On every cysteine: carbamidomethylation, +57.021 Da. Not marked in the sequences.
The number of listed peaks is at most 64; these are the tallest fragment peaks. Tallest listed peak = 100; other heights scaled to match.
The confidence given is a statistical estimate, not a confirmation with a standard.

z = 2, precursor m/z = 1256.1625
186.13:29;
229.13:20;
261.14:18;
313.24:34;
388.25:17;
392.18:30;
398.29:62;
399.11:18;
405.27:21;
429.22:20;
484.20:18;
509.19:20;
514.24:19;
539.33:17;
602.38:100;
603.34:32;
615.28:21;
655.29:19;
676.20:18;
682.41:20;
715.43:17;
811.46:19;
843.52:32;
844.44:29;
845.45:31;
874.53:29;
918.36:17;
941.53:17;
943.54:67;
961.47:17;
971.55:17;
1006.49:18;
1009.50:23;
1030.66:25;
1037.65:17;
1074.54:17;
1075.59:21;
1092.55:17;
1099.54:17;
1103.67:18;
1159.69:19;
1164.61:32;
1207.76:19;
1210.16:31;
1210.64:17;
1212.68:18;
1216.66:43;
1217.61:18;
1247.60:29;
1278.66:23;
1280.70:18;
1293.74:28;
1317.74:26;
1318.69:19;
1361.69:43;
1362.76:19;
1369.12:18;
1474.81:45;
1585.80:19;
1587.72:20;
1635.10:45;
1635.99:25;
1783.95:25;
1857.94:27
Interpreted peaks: y9+ at 943.54 | y11+ at 1159.69 | y13+ at 1361.69 | y14+ at 1474.81 | y17+ at 1783.95 | y21++ at 1099.54 | b10+ at 1037.65 | y2-NH3+ at 229.13 | a5+ at 514.24 | a10+ at 1009.50 | y13+ isotope at 1362.76
ID: LSLEVDAPLVIDSTDPDVIDASVK (prob. 0.90)
PTMs: none | Formula: C110H183N25O41 | Calculated monoisotopic mass: 2510.3003 Da | Precursor error: +4.0 ppm | Backbone bonds with an ion: 6 of 23 | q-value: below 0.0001 | Precursor neutral mass: 2510.310 Da | Stretches of unproven order: L1-L3, E4-A7, P8-V10, D12-S13, T14-D15, P16-K24

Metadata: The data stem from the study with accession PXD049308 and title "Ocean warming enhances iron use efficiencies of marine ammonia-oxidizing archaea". The biological source of the sample is Nitrosopumilus maritimus SCM1. The study asks how growth temperature and iron availability interact to shape iron requirements and iron use efficiency in the marine ammonia-oxidizing archaeon Nitrosopumilus maritimus SCM1. Cultures were grown at 23, 27 and 32 °C under low-iron (250 nM) and high-iron (1.25 µM) conditions, and whole-cell proteomes were compared. Recorded for this sample: strain: SCM1; material: whole cells; medium: trace metal clean medium with 1 mM ammonia. Digestion was done with trypsin. These spectra were measured on Orbitrap Fusion. Fragment tolerance: 0.5 m/z.